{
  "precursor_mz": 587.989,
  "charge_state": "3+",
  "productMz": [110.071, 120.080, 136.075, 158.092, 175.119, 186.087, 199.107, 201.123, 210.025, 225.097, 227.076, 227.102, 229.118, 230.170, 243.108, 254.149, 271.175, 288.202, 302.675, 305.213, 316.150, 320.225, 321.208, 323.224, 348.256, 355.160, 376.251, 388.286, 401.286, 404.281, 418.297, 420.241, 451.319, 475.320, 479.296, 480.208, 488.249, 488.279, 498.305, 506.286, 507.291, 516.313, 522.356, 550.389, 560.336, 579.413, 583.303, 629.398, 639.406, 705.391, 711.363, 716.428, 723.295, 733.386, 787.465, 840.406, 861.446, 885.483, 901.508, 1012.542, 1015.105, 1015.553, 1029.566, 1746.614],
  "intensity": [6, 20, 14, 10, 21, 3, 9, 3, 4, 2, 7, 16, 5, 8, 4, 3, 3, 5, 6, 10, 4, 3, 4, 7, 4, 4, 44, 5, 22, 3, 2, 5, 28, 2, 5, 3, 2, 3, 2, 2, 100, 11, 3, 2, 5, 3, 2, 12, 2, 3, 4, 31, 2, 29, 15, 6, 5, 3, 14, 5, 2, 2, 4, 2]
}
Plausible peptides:
* (+304.21)-AMPEQNASIDILR [99%]
Modified residues: a TMTpro tag on the N-terminus | Molecular formula: C69[13C]7H129N19[15N]2O24S | Measured neutral mass: 1760.945 Da
Annotated peaks: 507.291 -> b(2), 376.251 -> b(1), 716.428 -> y(6), 733.386 -> b(4), 401.286 -> y(3), 175.119 -> y(1), 227.102 -> internal PE, 787.465 -> y(7), 901.508 -> y(8), 629.398 -> y(5), 516.313 -> y(4), 305.213 -> cleaved tag, 158.092 -> y(1)-NH3, 199.107 -> internal PE-CO, 229.118 -> internal ID, 861.446 -> b(5), 288.202 -> y(2), 1012.542 -> y(9)-NH3, 479.296 -> a(2), 243.108 -> internal QN, 316.150 -> internal SID, 355.160 -> internal PEQ, 348.256 -> a(1), 1029.566 -> y(9), 271.175 -> y(2)-NH3, 201.123 -> internal SI, 705.391 -> a(4), 186.087 -> internal NA, 506.286 -> y(9)-H2O++, 498.305 -> y(4)-H2O

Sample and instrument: Protein cleavage by trypsin. Instrument used: Orbitrap Exploris 480. Processing: isotope clusters collapsed and converted to charge 1; other peaks left as measured.